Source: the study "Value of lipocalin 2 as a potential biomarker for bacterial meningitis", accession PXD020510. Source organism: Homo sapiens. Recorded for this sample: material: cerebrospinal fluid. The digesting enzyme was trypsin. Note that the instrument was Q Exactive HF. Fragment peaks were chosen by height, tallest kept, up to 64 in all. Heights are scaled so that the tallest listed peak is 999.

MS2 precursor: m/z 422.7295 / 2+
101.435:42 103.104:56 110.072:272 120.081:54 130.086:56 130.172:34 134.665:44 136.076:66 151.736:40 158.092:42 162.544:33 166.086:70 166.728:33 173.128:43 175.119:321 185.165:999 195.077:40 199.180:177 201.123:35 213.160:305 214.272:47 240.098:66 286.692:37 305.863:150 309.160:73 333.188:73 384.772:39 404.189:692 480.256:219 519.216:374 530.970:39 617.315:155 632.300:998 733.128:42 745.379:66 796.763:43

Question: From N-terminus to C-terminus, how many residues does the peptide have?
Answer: A total of 8 residues.

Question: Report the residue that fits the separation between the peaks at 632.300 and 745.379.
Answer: Spacing 113.079 -> leucine or isoleucine (L/I), residue mass 113.084.

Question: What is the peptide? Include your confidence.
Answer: VILDGGDR
Estimated confidence: 99%

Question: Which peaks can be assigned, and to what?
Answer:
m/z 175.119: y1 +R
m/z 404.189: y4 +GGD
m/z 519.216: y5 +D
m/z 632.300: y6 +L
m/z 745.379: y7 +I
m/z 213.160: b2 +VI
m/z 158.092: y1-17
m/z 185.165: a2

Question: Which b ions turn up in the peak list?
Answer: b2.

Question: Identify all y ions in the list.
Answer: y1, y4, y5, y6 and y7.